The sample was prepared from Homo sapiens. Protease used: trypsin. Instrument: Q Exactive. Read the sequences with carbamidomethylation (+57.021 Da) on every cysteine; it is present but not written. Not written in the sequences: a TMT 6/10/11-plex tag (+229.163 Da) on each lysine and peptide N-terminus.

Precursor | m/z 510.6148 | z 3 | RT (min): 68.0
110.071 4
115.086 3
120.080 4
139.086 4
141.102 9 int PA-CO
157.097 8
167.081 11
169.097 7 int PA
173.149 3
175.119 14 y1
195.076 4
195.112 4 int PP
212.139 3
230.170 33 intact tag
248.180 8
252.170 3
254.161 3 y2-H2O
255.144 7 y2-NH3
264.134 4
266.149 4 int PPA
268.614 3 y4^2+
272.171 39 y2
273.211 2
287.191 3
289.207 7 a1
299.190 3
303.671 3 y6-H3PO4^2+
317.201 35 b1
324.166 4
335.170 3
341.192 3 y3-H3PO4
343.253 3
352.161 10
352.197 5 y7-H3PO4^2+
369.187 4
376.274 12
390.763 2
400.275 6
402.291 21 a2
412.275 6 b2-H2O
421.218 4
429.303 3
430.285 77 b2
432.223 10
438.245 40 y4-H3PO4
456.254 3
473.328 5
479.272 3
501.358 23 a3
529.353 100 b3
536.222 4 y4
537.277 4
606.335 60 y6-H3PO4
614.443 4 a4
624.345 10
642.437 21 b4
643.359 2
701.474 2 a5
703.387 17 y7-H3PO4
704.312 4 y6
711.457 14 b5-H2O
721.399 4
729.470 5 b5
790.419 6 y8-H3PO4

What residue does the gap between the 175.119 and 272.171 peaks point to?
The match is proline (P): gap 97.052, residue mass 97.053.

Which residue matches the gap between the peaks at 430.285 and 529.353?
Measured gap 99.068 versus residue mass 99.068: a match to valine (V).

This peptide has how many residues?
Length: 12 residues.

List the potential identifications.
SLVISPPAPS(+79.97)PR
Confidence: near certain, 99%

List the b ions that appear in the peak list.
b1, b2, b3, b4 and b5.

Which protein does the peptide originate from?
Proliferation marker protein Ki-67 (MKI67, P46013), residues 575 to 586.

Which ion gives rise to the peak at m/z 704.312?
The ion observed at m/z 704.312 is y6. It represents the last 6 residues (PAPSPR), charge 1+.